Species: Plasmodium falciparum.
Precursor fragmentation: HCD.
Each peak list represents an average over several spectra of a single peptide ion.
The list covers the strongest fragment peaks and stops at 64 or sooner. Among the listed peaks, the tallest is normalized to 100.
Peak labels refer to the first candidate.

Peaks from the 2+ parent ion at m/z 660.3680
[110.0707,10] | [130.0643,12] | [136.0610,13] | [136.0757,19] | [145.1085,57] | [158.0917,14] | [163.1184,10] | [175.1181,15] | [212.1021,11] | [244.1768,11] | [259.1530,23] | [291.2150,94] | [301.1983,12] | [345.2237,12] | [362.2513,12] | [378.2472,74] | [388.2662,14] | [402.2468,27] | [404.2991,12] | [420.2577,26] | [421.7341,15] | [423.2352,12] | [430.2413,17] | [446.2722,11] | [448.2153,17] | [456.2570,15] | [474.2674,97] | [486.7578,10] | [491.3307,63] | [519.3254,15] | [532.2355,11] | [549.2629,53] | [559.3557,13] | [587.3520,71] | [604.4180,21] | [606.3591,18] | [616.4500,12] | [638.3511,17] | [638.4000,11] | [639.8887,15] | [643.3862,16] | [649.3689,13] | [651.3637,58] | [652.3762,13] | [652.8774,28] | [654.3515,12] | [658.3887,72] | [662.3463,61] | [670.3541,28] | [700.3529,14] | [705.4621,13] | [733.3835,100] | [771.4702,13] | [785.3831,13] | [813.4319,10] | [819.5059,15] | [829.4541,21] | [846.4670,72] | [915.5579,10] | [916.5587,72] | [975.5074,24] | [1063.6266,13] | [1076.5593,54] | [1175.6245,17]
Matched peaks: 145.11 = whole tag; 158.09 = y1-NH3; 175.12 = y1; 244.18 = b1; 345.22 = b2; 446.27 = a3; 448.22 = y4; 456.26 = b3-H2O; 474.27 = b3; 532.24 = y5-NH3; 549.26 = y5; 559.36 = a4; 587.35 = b4; 651.36 = precursor-H2O++; 658.39 = b5; 662.35 = y6; 733.38 = y7; 771.47 = b6; 846.47 = y8; 975.51 = y9; 1076.56 = y10
Possible identities:
- [+144.1021]-VTELALTASDR (99%)
Modifications: an iTRAQ 4-plex tag on the N-terminus; Elemental formula: C53[13C]3H98N15[15N]O20; Calculated monoisotopic mass: 1318.7214 Da; Explained intensity: 49%